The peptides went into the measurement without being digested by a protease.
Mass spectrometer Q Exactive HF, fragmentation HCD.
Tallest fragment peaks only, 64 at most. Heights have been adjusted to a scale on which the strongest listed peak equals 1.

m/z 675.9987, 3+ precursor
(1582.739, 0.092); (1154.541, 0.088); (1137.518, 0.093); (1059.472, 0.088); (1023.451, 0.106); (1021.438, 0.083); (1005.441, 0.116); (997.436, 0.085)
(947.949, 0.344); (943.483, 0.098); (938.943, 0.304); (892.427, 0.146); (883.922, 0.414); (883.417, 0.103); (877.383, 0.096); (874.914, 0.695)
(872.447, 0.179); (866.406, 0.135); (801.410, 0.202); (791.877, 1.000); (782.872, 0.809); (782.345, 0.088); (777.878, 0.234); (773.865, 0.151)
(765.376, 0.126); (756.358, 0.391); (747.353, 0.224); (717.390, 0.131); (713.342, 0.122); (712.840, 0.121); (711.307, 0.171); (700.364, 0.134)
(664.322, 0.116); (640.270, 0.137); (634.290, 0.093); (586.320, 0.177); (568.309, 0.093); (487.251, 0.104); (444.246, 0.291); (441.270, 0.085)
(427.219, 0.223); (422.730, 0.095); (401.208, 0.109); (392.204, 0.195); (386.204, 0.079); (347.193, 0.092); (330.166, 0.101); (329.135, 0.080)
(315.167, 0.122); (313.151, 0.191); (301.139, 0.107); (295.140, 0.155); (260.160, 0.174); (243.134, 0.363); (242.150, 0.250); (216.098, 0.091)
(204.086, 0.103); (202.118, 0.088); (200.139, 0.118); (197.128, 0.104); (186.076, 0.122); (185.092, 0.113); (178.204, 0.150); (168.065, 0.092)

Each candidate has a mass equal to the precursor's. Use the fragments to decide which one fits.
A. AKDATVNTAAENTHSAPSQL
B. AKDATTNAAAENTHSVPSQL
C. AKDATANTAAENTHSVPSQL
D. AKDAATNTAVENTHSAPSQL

It is A, AKDATVNTAAENTHSAPSQL.

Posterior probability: 0.99
Marked peaks:
b4-NH3++ 185.092
b2+ 200.139
NT internal 216.098
y2-H2O+ 242.150
y2-NH3+ 243.134
y2+ 260.160
PSQ-H2O internal 295.140
PSQ internal 313.151
b3+ 315.167
y3-NH3+ 330.166
y3+ 347.193
b4+ 386.204
b8-H2O++ 392.204
b8++ 401.208
y4-NH3+ 427.219
y4+ 444.246
b5+ 487.251
b6-H2O+ 568.309
b6+ 586.320
b7+ 700.364
b14++ 712.840
b14++ M+1 713.342
b15-H2O++ 747.353
b15++ 756.358
b16-H2O++ 782.872
b16++ 791.877
b8+ 801.410
b9+ 872.447
b18-H2O++ 874.914
b18++ 883.922
b19-H2O++ 938.943
b10+ 943.483
b19++ 947.949
y11-NH3+ 1137.518
y11+ 1154.541
b16+ 1582.739